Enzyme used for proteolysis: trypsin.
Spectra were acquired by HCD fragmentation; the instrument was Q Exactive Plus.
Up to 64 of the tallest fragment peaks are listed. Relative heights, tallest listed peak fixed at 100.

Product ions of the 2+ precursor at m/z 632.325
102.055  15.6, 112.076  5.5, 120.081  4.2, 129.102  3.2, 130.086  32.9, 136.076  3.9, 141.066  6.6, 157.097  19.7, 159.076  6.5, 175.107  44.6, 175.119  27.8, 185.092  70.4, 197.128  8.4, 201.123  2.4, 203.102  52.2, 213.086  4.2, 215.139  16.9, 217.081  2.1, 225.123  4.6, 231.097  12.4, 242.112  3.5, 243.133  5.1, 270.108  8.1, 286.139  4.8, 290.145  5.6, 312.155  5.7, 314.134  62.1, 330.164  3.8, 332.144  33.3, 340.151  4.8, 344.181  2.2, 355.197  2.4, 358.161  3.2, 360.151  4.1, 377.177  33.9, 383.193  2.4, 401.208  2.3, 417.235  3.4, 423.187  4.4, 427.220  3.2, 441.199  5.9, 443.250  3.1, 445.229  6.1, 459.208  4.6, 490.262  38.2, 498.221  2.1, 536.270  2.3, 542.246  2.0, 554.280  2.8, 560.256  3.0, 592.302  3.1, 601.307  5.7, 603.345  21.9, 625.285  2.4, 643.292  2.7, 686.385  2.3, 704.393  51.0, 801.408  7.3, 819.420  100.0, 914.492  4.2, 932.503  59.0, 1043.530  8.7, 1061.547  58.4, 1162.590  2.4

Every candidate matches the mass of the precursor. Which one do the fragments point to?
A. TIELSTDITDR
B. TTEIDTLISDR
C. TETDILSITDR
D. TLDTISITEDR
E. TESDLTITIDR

Select B (TTEIDTLISDR).

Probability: 99%
Interpreted peaks: 102.055 = imm E | 175.107 = a2 | 175.119 = y1 | 185.092 = b2-H2O | 197.128 = internal-TL-H2O | 201.123 = internal-IS | 203.102 = b2 | 213.086 = internal-TE-H2O | 215.139 = internal-TL | 217.081 = internal-DT | 225.123 = internal-EI-H2O | 231.097 = internal-TE | 243.133 = internal-EI | 290.145 = y2 | 312.155 = internal-IDT-H2O | 314.134 = b3-H2O | 330.164 = internal-IDT | 332.144 = b3 | 340.151 = internal-EID-H2O | 344.181 = internal-TEI | 358.161 = internal-EID | 360.151 = y3-NH3 | 377.177 = y3 | 401.208 = y7-H2O²⁺ | 417.235 = a4 | 427.220 = b4-H2O | 443.250 = internal-IDTL | 445.229 = b4 | 459.208 = internal-TEID | 490.262 = y4 | 542.246 = b5-H2O | 560.256 = b5 | 603.345 = y5 | 643.292 = b6-H2O | 686.385 = y6-H2O | 704.393 = y6 | 801.408 = y7-H2O | 819.420 = y7 | 914.492 = y8-H2O | 932.503 = y8 | 1043.530 = y9-H2O | 1061.547 = y9 | 1162.590 = y10